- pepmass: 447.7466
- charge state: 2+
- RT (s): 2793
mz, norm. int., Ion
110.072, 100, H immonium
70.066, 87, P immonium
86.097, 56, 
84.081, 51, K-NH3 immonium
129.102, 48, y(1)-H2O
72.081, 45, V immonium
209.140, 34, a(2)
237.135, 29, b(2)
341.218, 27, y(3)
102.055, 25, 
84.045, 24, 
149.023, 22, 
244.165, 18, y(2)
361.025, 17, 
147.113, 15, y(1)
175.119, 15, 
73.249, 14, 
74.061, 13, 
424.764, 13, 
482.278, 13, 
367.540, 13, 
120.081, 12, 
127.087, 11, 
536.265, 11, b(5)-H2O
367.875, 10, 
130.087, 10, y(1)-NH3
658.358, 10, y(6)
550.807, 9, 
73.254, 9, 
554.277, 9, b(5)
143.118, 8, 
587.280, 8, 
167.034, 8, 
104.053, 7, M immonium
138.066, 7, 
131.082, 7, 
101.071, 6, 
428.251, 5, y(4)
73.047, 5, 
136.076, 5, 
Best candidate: HVMVSPPK
How sure: confident, 99%
Formula: C40H67N11O10S
Calculated mass: 893.4793 Da
Cleavages seen: 5 of 7
Source protein: Calponin-homology (CH) domain-containing protein (NEMVEDRAFT_v1g239614, A7RNL3)
Organism: Nematostella vectensis
Stretches of unproven order: H1-V2, M3-V4

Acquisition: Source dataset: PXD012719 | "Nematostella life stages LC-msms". Taxonomy: Nematostella vectensis. Enzyme: trypsin. The instrument was Q Exactive, and the fragmentation method was HCD.